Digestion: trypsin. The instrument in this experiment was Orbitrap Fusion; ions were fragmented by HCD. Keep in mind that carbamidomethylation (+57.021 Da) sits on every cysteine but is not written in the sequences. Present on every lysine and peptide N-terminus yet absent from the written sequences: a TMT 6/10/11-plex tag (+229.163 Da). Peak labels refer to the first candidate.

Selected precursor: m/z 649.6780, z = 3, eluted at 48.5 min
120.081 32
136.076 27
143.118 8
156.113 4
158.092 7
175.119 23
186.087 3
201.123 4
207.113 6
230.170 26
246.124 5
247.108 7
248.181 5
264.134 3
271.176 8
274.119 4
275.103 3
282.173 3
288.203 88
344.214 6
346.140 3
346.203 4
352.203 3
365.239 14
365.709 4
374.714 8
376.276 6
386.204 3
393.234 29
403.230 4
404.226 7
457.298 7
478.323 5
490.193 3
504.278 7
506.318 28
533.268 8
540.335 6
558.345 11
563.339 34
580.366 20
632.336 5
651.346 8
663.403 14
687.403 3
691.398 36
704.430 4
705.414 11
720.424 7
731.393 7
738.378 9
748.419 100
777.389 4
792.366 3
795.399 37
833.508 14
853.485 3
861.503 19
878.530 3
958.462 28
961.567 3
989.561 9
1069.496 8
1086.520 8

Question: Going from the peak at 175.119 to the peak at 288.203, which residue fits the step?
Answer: The gap amounts to 113.084; the matching residue is leucine or isoleucine (L/I) at residue mass 113.084.

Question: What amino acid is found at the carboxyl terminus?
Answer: The residue is arginine (R).

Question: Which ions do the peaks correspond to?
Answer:
- 175.119: y1
- 288.203: y2
- 403.230: y3
- 504.278: y4
- 651.346: y5
- 738.378: y6
- 795.399: y7
- 958.462: y8
- 1086.520: y9
- 393.234: b1
- 506.318: b2
- 563.339: b3
- 691.398: b4
- 748.419: b5
- 861.503: b6
- 989.561: b7
- 158.092: y1-NH3
- 271.176: y2-NH3
- 386.204: y3-NH3
- 777.389: y7-H2O
- 1069.496: y9-NH3
- 731.393: b5-NH3
- 365.239: a1
- 478.323: a2
- 663.403: a4
- 720.424: a5
- 833.508: a6
- 961.567: a7
- 186.087: int GQ
- 120.081: Imm-F
- 136.076: Imm-Y
- 230.170: tag ion

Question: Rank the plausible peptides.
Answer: YLGQGLQYGSFTDLR
Estimated confidence: 99%
Other possibilities: -
Likely also present: NITFFSTNCVEGTAR (3+), giving y4 404.226, b2 457.298, y5 533.268, b3 558.345, y6 632.336, b4 705.414, y7 792.366